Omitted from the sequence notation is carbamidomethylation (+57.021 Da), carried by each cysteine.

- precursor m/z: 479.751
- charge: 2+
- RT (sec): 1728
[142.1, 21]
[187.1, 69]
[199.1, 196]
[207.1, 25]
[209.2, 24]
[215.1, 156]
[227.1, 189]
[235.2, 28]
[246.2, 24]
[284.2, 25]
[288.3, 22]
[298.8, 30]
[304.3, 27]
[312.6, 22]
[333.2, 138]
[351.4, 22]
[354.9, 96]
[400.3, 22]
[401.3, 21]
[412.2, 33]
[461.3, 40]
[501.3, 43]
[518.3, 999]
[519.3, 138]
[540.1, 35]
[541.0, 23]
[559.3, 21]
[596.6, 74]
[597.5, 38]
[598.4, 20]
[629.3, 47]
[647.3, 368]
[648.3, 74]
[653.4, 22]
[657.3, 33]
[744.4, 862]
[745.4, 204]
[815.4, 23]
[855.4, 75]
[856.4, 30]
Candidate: LTPEGQGTR
Posterior probability: 0.99
Calculated mass: 957.4880 Da
Matched intensity: 73%
Source protein: Polyketide cyclase (B9G79_01225, A0A1Z3N4F1)
Protein positions: 124-132
Species: Bdellovibrio bacteriovorus
Order not shown by the fragments: L1-T2, G7-R9
Fragment ions: a2+ (187.1), b2+ (215.1), a3+ (284.2), y3+ (333.2), y4+ (461.3), y5-NH3+ (501.3), y5+ (518.3), y5+ isotope (519.3), y6-H2O+ (629.3), y6+ (647.3), y6+ isotope (648.3), y7+ (744.4), y7+ isotope (745.4)

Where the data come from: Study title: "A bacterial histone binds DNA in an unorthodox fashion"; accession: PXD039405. Recorded for this sample: organism: Bdellovibrio bacteriovorus; material: cells; extract: sucrose gradient top fraction (soluble cytosolic proteins); method: LTQ Orbitrap Velos, CID, 120 min stepped gradient. Digestion enzyme: trypsin. Precursors were fragmented using CID. Fragment tolerance: 0.5 m/z.